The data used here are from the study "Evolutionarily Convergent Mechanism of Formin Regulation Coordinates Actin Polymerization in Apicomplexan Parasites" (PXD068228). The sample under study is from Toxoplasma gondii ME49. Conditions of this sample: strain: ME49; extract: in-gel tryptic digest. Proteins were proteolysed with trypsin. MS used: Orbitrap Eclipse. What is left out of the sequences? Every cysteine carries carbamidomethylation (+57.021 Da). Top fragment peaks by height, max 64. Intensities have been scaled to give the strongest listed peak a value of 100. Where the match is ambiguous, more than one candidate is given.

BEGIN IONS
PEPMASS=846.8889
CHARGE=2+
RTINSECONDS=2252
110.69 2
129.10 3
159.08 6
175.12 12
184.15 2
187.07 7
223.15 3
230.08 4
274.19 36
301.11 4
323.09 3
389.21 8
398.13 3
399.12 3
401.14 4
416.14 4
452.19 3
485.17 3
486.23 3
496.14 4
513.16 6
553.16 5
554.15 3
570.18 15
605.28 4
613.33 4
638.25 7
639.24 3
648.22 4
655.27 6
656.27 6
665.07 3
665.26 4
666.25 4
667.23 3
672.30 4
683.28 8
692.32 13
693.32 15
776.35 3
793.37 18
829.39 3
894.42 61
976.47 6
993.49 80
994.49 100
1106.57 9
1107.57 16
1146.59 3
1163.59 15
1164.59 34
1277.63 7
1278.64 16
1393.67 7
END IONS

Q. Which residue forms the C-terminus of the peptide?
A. That is arginine (R).

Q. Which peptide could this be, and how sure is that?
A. GENDNGIVTTSTDDVR (0.99)

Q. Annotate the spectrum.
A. 175.12 -> y1, 274.19 -> y2, 389.21 -> y3, 605.28 -> y5, 692.32 -> y6, 793.37 -> y7, 894.42 -> y8, 993.49 -> y9, 1106.57 -> y10, 1163.59 -> y11, 1277.63 -> y12, 187.07 -> b2, 301.11 -> b3, 416.14 -> b4, 486.23 -> y4-H2O, 398.13 -> b4-H2O, 513.16 -> b5-NH3, 570.18 -> b6-NH3, 159.08 -> a2, 230.08 -> int. ND, 401.14 -> int. NDNG, 994.49 -> y9 isotope

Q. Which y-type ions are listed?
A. y1, y2, y3, y5, y6, y7, y8, y9, y10, y11 and y12.

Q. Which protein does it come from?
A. Transmembrane protein (TGME49_299780, S8G1N9), residues 58 to 73.

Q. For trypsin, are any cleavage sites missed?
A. No, none.

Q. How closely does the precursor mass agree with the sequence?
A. The computed m/z is 846.8872; the error is therefore +2.0 ppm.